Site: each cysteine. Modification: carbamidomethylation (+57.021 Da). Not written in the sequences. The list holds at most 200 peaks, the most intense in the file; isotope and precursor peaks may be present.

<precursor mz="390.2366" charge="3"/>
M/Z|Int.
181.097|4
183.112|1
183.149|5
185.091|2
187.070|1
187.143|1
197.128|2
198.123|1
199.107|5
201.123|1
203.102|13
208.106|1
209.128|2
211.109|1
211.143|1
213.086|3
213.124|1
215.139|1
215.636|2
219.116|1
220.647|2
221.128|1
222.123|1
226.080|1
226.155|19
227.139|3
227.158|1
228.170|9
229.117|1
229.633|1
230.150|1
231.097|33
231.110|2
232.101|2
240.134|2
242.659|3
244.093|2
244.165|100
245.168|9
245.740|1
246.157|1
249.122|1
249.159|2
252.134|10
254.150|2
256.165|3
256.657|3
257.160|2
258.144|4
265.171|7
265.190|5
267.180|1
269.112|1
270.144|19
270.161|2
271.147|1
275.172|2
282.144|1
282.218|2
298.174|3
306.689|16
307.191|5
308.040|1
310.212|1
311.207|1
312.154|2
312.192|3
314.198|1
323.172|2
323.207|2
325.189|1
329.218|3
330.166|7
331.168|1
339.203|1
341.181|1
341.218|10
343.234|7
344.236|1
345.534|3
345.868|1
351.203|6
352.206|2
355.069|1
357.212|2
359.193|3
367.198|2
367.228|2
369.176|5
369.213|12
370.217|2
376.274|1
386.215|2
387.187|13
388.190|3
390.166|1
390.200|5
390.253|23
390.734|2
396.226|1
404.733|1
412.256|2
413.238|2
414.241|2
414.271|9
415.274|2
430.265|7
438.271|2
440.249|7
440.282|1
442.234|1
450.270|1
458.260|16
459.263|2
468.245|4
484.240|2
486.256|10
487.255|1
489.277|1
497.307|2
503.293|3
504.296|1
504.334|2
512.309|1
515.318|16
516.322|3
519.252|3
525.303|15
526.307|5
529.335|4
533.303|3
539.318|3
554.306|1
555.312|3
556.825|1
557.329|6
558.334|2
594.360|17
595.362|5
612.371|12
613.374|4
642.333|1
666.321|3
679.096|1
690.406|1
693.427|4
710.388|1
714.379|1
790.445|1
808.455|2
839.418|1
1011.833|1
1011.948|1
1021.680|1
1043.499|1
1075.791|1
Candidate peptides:
#1 VKTEVPTAVPK (0.99)
PTMs: none
Precursor mass error: +1.4 ppm
Matched intensity: 63%
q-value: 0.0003
Source protein: Mitochondrial inner membrane protein oxa1-like protein (CTHT_0069130, G0SH89)
Residues: 463-473
Precursor neutral mass: 1167.688 Da
Peak labels:
| m/z | ion |
|---|---|
| 181.097 | PT-H2O internal |
| 197.128 | VP internal |
| 199.107 | PT internal |
| 201.123 | EV-CO internal |
| 203.102 | TE-CO internal |
| 211.109 | EV-H2O internal |
| 211.143 | b2-NH3 |
| 213.086 | TE-H2O internal |
| 226.155 | y2-H2O |
| 227.139 | y2-NH3 |
| 227.158 | y2-H2O M+1 |
| 228.170 | b2 |
| 229.117 | EV internal |
| 229.633 | b4^2 |
| 230.150 | KT internal |
| 231.097 | TE internal |
| 232.101 | TE internal M+1 |
| 244.165 | y2 |
| 245.168 | y2 M+1 |
| 249.159 | y5-H2O^2 |
| 252.134 | PTA-H2O internal |
| 270.144 | PTA internal |
| 270.161 | b5-H2O^2 |
| 271.147 | PTA internal M+1 |
| 298.174 | y6-NH3^2 |
| 306.689 | y6^2 |
| 307.191 | y6^2 M+1 |
| 311.207 | b3-H2O |
| 312.154 | TEV-H2O internal |
| 312.192 | b3-NH3 |
| 329.218 | b3 |
| 330.166 | TEV internal |
| 331.168 | TEV internal M+1 |
| 341.181 | KTE-H2O internal |
| 343.234 | y3 |
| 344.236 | y3 M+1 |
| 357.212 | y10^3 |
| 359.193 | KTE internal |
| 369.213 | b7-H2O^2 |
| 404.733 | b8-H2O^2 |
| 414.271 | y4 |
| 415.274 | y4 M+1 |
| 430.265 | a4 |
| 440.249 | b4-H2O |
| 458.260 | b4 |
| 459.263 | b4 M+1 |
| 497.307 | y5-H2O |
| 515.318 | y5 |
| 516.322 | y5 M+1 |
| 529.335 | a5 |
| 539.318 | b5-H2O |
| 557.329 | b5 |
| 558.334 | b5 M+1 |
| 594.360 | y6-H2O |
| 595.362 | y6-H2O M+1 |
| 612.371 | y6 |
| 613.374 | y6 M+1 |
| 693.427 | y7-H2O |
| 808.455 | b8-H2O |

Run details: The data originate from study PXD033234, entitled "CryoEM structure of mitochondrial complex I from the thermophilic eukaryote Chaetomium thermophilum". Species: Thermochaetoides thermophila. The sample: material: purified mitochondrial complex I. Digestion: trypsin. Instrument: Orbitrap Fusion Lumos, HCD.